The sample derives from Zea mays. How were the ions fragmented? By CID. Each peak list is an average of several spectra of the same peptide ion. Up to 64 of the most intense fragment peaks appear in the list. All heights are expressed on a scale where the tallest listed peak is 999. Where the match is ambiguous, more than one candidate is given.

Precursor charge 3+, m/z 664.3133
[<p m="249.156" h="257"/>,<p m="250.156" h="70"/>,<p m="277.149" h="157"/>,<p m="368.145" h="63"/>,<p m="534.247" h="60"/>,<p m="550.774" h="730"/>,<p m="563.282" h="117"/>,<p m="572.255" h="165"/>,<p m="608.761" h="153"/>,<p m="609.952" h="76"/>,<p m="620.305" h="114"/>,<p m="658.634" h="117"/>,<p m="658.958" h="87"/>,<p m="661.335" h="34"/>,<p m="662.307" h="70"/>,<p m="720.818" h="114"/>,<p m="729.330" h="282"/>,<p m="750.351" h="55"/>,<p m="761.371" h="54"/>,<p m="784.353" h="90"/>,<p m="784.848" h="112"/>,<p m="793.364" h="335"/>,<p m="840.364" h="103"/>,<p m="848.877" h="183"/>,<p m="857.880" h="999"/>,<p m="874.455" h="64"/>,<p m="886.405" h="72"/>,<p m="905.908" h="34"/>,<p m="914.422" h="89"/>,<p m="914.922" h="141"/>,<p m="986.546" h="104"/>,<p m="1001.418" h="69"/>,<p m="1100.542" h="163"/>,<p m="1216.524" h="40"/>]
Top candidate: YIEQQLNTDHEGPFGSR
Match confidence: very high, 99%
Formula: C86H127N25O30; Theoretical neutral mass: 1989.9181 Da; Order taken from the database: N7-T8, H10-E11, P13-R17
Annotation: 857.880 = y15++, 793.364 = y14++, 729.330 = y13++, 249.156 = a2, 848.877 = y15-H2O++, 572.255 = y15+++, 277.149 = b2, 608.761 = y11++, 914.922 = y16++ M+1, 563.282 = y5, 658.634 = precursor-NH3+++, 720.818 = y13-NH3++, 620.305 = y6, 784.848 = y14-NH3++, 784.353 = y14-H2O++, 914.422 = y16++, 658.958 = precursor-NH3+++ M+1, 609.952 = y16+++, 886.405 = y8, 250.156 = a2 M+1, 662.307 = b5, 1001.418 = y9, 534.247 = b4, 1216.524 = y11, 905.908 = y16-NH3++